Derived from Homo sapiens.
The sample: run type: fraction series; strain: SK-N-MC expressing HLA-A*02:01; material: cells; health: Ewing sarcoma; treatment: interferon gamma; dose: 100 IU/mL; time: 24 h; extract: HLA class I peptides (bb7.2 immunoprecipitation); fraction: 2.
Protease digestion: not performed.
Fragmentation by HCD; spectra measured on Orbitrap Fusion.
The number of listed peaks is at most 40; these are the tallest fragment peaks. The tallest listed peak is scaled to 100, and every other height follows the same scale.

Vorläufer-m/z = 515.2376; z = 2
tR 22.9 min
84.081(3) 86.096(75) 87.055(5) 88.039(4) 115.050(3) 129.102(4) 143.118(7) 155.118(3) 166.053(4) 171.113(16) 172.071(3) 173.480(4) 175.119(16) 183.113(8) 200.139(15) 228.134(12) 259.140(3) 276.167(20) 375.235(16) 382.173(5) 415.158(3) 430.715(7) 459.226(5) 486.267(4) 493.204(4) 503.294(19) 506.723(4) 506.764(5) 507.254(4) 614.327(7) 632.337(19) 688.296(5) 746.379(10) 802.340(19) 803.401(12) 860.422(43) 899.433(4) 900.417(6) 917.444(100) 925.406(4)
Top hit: NLNGKSYSM[Oxidation] - 99%
Molecular formula: C42H68N12O16S | Monoisotopic mass: 1028.4597 Da | Share of listed intensity explained: 30% | Species: Homo sapiens
Fragment assignments: Imm-K-NH3 84.08, Imm-L/I 86.10, a1 87.06, y1 166.05, a2 200.14, b2 228.13, b4-NH3 382.17, prec-NH3++ 506.72, b6 614.33, y6 688.30, y7 802.34